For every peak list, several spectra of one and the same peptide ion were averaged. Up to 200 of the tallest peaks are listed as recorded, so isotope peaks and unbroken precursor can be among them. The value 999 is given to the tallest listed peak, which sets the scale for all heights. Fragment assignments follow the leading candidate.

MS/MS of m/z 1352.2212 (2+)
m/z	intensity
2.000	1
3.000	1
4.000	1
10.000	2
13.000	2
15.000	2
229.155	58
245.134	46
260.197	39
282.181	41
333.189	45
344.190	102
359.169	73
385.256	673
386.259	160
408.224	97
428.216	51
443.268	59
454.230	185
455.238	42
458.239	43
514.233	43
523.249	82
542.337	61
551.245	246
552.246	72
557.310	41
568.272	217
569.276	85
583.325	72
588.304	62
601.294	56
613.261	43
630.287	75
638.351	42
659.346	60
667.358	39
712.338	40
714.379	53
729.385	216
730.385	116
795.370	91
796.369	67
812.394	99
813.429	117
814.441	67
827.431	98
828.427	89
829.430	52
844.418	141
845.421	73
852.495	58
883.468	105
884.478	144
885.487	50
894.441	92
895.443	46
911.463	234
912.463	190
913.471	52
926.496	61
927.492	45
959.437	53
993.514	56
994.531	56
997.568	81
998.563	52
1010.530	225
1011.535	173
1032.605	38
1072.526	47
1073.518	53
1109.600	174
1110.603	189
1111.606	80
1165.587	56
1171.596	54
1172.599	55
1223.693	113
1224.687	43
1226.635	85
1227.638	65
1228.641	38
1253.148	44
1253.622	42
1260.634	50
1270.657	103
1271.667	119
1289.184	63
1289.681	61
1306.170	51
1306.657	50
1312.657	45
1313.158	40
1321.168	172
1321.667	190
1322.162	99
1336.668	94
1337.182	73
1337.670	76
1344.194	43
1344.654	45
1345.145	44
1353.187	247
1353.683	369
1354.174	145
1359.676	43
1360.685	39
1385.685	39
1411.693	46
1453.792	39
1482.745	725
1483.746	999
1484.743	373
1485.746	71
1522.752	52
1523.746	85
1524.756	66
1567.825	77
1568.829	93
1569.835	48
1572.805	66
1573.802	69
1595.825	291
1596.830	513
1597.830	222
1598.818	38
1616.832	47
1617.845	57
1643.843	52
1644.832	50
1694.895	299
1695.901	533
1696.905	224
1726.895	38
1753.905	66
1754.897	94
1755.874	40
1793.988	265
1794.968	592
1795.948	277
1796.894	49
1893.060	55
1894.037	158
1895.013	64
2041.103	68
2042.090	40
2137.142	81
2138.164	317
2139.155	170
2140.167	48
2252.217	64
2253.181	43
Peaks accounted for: 282.181 (b(3)), 359.169 (internal NPF), 385.256 (y(3)), 386.259 (y(3) M+1), 443.268 (internal PFVV), 454.230 (b(5)), 455.238 (b(5) M+1), 458.239 (internal NPFV), 542.337 (internal PFVVV), 551.245 (b(6)-17), 552.246 (b(6)-17 M+1), 568.272 (b(6)), 569.276 (b(6) M+1), 729.385 (y(7)), 730.385 (y(7) M+1), 795.370 (b(8)-17), 796.369 (b(8)-17 M+1), 812.394 (b(8)), 883.468 (a(9)), 894.441 (b(9)-17), 895.443 (b(9)-17 M+1), 911.463 (b(9)), 912.463 (b(9) M+1), 913.471 (b(9) M+2), 1010.530 (b(10)), 1011.535 (b(10) M+1), 1109.600 (b(11)), 1110.603 (b(11) M+1), 1111.606 (b(11) M+2)
Potential peptides:
1. PAIGDNPFVVVLPDVVIDNASADPLR [85%]
2. none of these [15%]
Elemental formula: C122H195N31O38 | Residues the ladder does not order: P1-I3, G4-D5, P7-F8, L12-N19, A20-D23, P24-R26

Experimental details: The sample was sourced from Escherichia coli. The data were collected using HCD fragmentation.